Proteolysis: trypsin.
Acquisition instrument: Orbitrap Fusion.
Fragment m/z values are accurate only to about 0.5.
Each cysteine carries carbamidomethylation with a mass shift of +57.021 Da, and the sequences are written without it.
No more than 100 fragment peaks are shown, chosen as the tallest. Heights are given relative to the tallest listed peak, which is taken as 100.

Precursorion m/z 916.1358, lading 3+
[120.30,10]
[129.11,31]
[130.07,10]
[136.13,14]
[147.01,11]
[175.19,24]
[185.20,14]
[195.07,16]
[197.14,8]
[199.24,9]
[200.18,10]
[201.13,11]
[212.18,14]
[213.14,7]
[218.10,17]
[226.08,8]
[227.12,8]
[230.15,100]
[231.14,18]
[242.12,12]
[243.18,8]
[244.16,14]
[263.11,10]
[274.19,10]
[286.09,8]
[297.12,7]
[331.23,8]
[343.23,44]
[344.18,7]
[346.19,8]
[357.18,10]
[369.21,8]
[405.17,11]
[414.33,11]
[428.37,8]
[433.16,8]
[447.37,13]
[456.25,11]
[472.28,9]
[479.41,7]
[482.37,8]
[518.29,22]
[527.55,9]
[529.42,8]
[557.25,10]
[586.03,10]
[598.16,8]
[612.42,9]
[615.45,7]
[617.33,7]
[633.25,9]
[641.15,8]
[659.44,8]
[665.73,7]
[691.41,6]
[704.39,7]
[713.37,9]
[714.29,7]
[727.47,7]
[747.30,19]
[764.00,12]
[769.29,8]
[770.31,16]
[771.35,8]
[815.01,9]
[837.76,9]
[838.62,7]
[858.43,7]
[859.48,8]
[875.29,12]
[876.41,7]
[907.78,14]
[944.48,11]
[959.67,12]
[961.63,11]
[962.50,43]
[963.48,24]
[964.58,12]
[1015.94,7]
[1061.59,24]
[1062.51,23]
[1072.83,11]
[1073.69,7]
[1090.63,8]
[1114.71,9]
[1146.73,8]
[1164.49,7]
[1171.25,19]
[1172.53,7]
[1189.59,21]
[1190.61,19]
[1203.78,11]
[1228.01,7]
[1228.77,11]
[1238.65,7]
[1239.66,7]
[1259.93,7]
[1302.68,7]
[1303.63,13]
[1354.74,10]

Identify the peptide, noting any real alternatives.
TQLLM(ox)DAVADKLEIQVSQNDLTER
Reliability: 99%

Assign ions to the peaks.
y1 175.19, b2-H2O 212.18, b2 230.15, b3 343.23, y3 405.17, a4 428.37, b4 456.25, y4 518.29, y5 633.25, y6 747.30, y7-NH3 858.43, y8-H2O 944.48, y8 962.50, y8+i 963.48, y9 1061.59, y19(2+) 1072.83, y10-NH3 1172.53, y10 1189.59, y10+i 1190.61, y11 1302.68

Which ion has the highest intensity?
The peak at m/z 230.15 comes from b2, that is, the first 2 residues (TQ), charge 1+.

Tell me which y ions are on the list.
y1, y3, y4, y5, y6, y8, y9, y10, y11 and y19.

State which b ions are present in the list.
b2, b3 and b4.

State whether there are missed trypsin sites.
Missed sites: 1, after K11.